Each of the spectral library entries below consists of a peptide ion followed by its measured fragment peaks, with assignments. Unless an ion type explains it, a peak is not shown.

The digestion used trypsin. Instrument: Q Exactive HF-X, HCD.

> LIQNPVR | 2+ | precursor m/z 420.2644
613.350  1000 y5; 199.183  727 a2; 485.289  296 y4; 371.244  224 y3
175.121  193 y1; 101.073  143 immonium Q; 596.325  139 y5-NH3; 227.178  128 b2
726.435  120 y6; 354.218  60 y3-NH3; 243.112  46 QN internal; 468.264  45 y4-NH3
242.153  44 IQ internal
Certainty: very strong, 99%

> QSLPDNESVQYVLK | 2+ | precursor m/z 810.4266
1291.669  1000 y11; 646.339  604 y11^2; 329.186  499 b3; 311.175  494 b3-H2O
216.101  456 b2; 801.423  366 parent-H2O^2; 260.200  235 y2; 147.115  223 y1
198.090  213 b2-H2O; 836.502  198 y7; 1079.588  175 y9; 185.167  169 VL-CO internal
702.881  162 y12^2; 650.397  154 y5; 213.090  151 PD internal; 136.077  139 immonium Y
129.104  138 y1-H2O; 456.178  136 PDNE internal; 1194.616  135 y10; 522.336  130 y4
637.826  111 y11-NH3^2; 101.073  103 a1; 327.133  101 PDN internal; 359.270  92 y3
965.542  87 y8; 130.088  87 y1-NH3; 213.163  77 VL internal; 188.106  72 a2
749.465  65 y6; 1404.766  63 y12; 199.074  63 b2-NH3; 312.160  58 b3-NH3
Certainty: very strong, 99%

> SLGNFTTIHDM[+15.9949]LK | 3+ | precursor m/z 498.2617
173.131  1000 a2; 129.104  432 y1-H2O; 201.126  165 b2; 120.083  150 immonium F
659.327  112 y5; 646.828  96 y11^2; 974.511  74 y8; 873.463  74 y7
260.200  72 y2; 147.115  70 y1; 809.462  69 y7-CH4SO; 561.294  62 y9^2
772.411  53 y6; 522.266  52 y4; 595.329  51 y5-CH4SO; 487.759  51 y8^2
319.145  46 GNF internal; 910.513  46 y8-CH4SO; 130.088  39 y1-NH3; 638.317  38 y11-NH3^2
708.413  34 y6-CH4SO; 407.236  33 y3; 614.830  31 y11-CH4SO^2
Certainty: very strong, 99%

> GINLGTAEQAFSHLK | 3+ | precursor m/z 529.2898
143.120  1000 a2; 285.159  254 b3; 171.115  249 b2; 702.402  178 y6
594.810  154 y11^2; 631.364  130 y5; 1188.615  126 y11; 959.505  123 y8
484.298  114 y4; 830.463  111 y7; 1030.544  99 y9; 147.115  79 y1
397.260  66 y3; 260.200  65 y2; 120.083  63 immonium F; 813.438  62 y7-NH3
515.775  54 y9^2; 651.354  49 y12^2; 585.807  46 y11-H2O^2; 129.104  44 y1-H2O
110.073  43 immonium H; 1131.601  40 y10; 407.224  38 y7-NH3^2; 708.376  36 y13^2
130.088  35 y1-NH3; 566.300  35 y10^2; 699.862  32 y13-NH3^2; 471.250  32 y8-H2O^2
102.057  30 immonium E
Certainty: very strong, 99%

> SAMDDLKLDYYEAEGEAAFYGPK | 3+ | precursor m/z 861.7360
136.077  1000 immonium Y; 939.469  914 y9; 753.402  446 y7; 301.191  404 y3
682.364  374 y6; 1068.513  367 y10; 104.055  331 immonium M; 1139.551  292 y11
1152.538  285 b10; 611.327  276 y5; 201.090  217 EA internal; 102.057  207 immonium E
129.104  200 y1-H2O; 131.083  196 a2; 159.079  194 b2; 882.445  192 y8
293.117  168 YE internal; 989.471  165 b9; 244.169  152 y2; 1315.606  111 b11
1268.599  109 y12; 722.825  102 b12^2; 761.359  101 b7; 258.112  100 AEG internal
173.094  97 EA-CO internal; 120.083  95 immonium F; 147.115  92 y1; 187.074  91 EG internal
633.263  86 b6; 290.121  80 b3
Certainty: very strong, 99%